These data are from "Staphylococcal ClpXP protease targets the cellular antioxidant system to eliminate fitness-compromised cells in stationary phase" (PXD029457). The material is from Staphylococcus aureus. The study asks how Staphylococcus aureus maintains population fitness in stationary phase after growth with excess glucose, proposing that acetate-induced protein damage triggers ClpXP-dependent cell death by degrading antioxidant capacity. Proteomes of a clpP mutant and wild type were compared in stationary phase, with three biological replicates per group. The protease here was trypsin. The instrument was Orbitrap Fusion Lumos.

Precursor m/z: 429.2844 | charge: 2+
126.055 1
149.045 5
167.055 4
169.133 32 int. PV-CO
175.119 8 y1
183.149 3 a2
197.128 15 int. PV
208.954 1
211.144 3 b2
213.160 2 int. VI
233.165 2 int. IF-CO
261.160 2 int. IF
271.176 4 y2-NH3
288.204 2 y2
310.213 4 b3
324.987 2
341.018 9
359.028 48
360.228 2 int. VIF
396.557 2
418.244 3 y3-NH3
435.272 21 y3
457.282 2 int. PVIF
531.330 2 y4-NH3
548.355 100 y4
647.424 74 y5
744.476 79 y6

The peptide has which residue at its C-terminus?
Arginine, symbol R.

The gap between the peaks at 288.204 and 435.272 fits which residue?
The spacing of 147.068 matches phenylalanine (F), whose residue mass is 147.068.

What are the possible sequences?
IPVIFIR
Confidence: firm

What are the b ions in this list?
b2 and b3.

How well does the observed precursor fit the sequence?
Calc. m/z 429.2840, error +0.9 ppm.

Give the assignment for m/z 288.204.
The annotation at m/z 288.204 is y2, which stands for the last 2 residues (IR), charge 1+.

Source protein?
N-carbamoylsarcosine amidase (NCTC7972_01985, A0A8G2I312), residues 42 to 48 (shared; other genes: 4).